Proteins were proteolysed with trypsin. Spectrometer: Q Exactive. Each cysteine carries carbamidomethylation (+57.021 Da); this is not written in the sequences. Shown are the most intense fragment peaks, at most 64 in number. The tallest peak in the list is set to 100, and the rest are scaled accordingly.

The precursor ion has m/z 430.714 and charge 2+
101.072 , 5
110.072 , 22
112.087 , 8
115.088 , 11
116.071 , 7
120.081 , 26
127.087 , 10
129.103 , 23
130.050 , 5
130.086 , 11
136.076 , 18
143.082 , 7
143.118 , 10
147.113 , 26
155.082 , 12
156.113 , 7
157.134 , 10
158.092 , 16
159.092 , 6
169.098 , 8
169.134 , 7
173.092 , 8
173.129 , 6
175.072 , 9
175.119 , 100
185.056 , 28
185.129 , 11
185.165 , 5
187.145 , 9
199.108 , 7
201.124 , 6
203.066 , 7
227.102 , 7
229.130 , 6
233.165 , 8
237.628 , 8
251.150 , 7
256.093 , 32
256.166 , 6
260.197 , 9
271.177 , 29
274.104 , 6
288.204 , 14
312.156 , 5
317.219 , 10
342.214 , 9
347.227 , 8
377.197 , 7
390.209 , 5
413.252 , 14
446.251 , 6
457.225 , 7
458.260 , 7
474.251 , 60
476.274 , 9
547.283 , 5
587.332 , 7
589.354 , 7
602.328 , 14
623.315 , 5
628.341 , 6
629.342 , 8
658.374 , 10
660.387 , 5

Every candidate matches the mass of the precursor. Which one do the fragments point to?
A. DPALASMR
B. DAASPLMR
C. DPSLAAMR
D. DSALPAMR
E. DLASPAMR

Select D (DSALPAMR). The matched b and y ions number 1 for A, 1 for B, 2 for C, 8 for D and 4 for E.

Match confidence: fairly high, 90%
Peaks accounted for: y1+ (175.119), y4+ (474.251), b3-H2O+ (256.093), b2-H2O+ (185.056), y1-NH3+ (158.092), y6+ (658.374), a2+ (175.072), y4++ (237.628), immonium R-NH3 (112.087), y3+ (377.197), y4-NH3+ (457.225), y5+ (587.332), b2+ (203.066), b3+ (274.104)